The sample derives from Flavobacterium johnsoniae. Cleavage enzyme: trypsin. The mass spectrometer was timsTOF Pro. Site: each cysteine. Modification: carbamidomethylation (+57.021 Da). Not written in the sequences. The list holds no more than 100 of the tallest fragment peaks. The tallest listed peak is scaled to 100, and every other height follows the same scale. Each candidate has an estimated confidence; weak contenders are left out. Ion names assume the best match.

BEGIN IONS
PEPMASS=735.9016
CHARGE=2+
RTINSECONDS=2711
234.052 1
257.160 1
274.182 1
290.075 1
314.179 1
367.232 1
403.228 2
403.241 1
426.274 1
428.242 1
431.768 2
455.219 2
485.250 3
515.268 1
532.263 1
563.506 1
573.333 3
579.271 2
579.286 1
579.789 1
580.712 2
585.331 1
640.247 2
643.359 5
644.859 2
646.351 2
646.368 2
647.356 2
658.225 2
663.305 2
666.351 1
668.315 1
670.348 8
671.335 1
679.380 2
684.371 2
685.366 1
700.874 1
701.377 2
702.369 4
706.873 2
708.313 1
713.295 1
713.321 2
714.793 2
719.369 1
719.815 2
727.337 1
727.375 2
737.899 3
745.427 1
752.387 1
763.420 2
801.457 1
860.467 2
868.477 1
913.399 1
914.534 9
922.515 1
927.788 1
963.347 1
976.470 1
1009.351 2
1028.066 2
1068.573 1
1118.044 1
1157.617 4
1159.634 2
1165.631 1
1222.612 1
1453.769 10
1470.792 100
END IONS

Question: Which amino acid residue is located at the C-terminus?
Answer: Arginine, R.

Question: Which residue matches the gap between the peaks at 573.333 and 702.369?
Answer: That is a gap of 129.036, so it matches glutamate (E) (residue mass 129.043).

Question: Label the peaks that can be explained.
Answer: 1470.792 -> p | 914.534 -> y8 | 670.348 -> b6 | 643.359 -> y11^2+ | 702.369 -> y6 | 1157.617 -> y10 | 573.333 -> y5 | 485.250 -> b9^2+ | 727.375 -> p-17^2+ | 684.371 -> y6-18 | 403.228 -> y3 | 752.387 -> b7-17 | 274.182 -> y2 | 314.179 -> b3 | 257.160 -> y2-17 | 801.457 -> y7 | 1068.573 -> b10

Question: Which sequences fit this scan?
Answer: {"NAKNELVEAVEVR": "99%"}

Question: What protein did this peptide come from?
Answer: DNA primase (SAMN05444388_11544, A0A1M5UYX1), residues 37 to 49; it is shared, with other genes numbering 1.

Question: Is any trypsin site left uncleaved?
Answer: 1 missed: after K3.

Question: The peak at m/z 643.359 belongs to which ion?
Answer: Identity of m/z 643.359: y11^2+ - the last 11 residues (KNELVEAVEVR), charge 2+.

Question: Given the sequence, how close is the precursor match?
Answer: theoretical_mz=735.8992; error=+3.3 ppm.